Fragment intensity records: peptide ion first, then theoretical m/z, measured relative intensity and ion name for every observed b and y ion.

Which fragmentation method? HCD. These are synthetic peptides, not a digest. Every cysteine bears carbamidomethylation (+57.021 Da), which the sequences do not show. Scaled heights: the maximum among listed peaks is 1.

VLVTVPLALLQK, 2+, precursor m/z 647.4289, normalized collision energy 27
213.16: 0.44 b2,
275.17: 0.02 y2,
312.23: 0.10 b3,
388.26: 0.03 y3,
391.76: 0.06 y7²⁺,
413.28: 0.16 b4,
441.29: 0.03 y8²⁺,
501.34: 0.03 y4,
512.34: 0.05 b5,
541.35: 0.01 y10²⁺,
572.38: 0.02 y5,
685.46: 0.01 y6,
782.51: 1.00 y7,
881.58: 0.12 y8,
982.63: 0.35 y9,
1081.70: 0.28 y10,
1194.78: 0.01 y11

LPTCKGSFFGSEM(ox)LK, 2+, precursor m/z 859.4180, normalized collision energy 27
211.14: 0.17 b2,
600.32: 0.50 b5,
754.35: 0.33 y13²⁺,
802.88: 1.00 y14²⁺,
1118.52: 0.67 y10

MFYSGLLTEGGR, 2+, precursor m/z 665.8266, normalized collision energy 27
175.12: 0.01 y1,
232.14: 0.02 y2,
279.12: 0.70 b2,
289.16: 0.11 y3,
418.20: 0.09 y4,
442.18: 0.17 b3,
519.25: 0.38 y5,
526.77: 0.11 y10²⁺,
529.21: 0.06 b4,
586.23: 0.03 b5,
600.31: 0.04 y11²⁺,
632.34: 0.46 y6,
699.32: 0.06 b6,
745.42: 0.15 y7,
802.44: 0.52 y8,
812.40: 0.03 b7,
889.47: 0.88 y9,
1052.54: 1.00 y10,
1199.61: 0.13 y11

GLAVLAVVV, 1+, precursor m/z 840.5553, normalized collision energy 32
171.11: 0.12 b2,
217.15: 0.06 y2,
242.15: 0.49 b3,
316.22: 0.01 y3,
341.22: 0.61 b4,
454.30: 0.39 b5,
525.34: 1.00 b6,
624.41: 0.47 b7,
723.48: 0.04 b8

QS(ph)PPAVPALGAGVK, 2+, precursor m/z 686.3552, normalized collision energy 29
147.11: 0.04 y1,
246.18: 0.01 y2,
296.06: 0.06 b2,
303.20: 0.02 y3,
374.24: 0.01 y4,
431.26: 0.06 y5,
490.30: 0.05 y11²⁺,
538.83: 0.56 y12²⁺,
712.44: 1.00 y8,
811.50: 0.13 y9,
882.54: 0.07 y10,
979.59: 0.30 y11,
1076.65: 0.13 y12

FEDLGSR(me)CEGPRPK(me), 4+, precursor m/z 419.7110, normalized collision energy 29
161.13: 0.02 y1,
258.18: 0.04 y2,
277.12: 0.08 b2,
284.68: 0.26 y5²⁺,
391.20: 0.16 y10³⁺,
392.15: 0.03 b3,
428.90: 0.59 y11³⁺,
467.24: 0.85 y12³⁺,
510.26: 0.37 y13³⁺,
511.34: 0.04 y4,
514.28: 0.05 y8²⁺,
557.79: 0.09 y9²⁺,
568.36: 0.07 y5,
586.30: 1.00 y10²⁺,
642.85: 0.28 y11²⁺,
700.36: 0.16 y12²⁺,
857.43: 0.02 y7